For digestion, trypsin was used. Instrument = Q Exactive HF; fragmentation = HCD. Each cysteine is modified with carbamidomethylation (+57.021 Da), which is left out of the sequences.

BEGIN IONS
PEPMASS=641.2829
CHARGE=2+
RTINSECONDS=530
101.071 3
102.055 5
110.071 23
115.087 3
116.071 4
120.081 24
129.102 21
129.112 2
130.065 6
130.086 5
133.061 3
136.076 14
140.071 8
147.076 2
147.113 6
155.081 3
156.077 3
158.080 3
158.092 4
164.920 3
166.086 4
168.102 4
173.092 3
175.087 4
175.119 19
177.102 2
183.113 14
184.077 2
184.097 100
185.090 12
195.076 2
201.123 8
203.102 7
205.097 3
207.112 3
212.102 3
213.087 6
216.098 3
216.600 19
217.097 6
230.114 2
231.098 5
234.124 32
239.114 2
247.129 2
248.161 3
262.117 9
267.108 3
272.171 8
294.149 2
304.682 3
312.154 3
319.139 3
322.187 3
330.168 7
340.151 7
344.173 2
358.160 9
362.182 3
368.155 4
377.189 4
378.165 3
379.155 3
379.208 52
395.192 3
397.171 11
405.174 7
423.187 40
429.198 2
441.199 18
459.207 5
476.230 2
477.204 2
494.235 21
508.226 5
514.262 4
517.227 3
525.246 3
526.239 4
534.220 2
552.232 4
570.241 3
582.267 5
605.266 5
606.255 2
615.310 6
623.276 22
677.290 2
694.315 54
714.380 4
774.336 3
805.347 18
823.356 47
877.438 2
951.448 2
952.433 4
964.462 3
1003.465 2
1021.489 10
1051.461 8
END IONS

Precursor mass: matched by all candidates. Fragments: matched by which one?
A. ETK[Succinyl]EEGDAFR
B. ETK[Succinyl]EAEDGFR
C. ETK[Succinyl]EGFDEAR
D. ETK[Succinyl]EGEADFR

Answer: B
Per candidate, the matched b and y ions number 8 for A, 11 for B, 7 for C and 9 for D.

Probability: 99%
Explained peaks:
- y6+, 694.315
- y3+, 379.208
- y7+, 823.356
- imm. F, 120.081
- y5+, 623.276
- y4+, 494.235
- y1+, 175.119
- b3-H2O+, 441.199
- y7-H2O+, 805.347
- y8+, 1051.461
- a2+, 203.102
- b2-H2O+, 213.087
- b3+, 459.207
- y5-H2O+, 605.266
- b2+, 231.098
- a1+, 102.055
- y8++, 526.239
- y1-NH3+, 158.092
- b4-H2O+, 570.241
- y3-NH3+, 362.182
- y2+, 322.187
- y8-H2O++, 517.227
- y6-NH3+, 677.290
- imm. R, 129.112
- y4-NH3+, 477.204
- int. K[Succinyl]EA, 429.198
- y5-NH3+, 606.255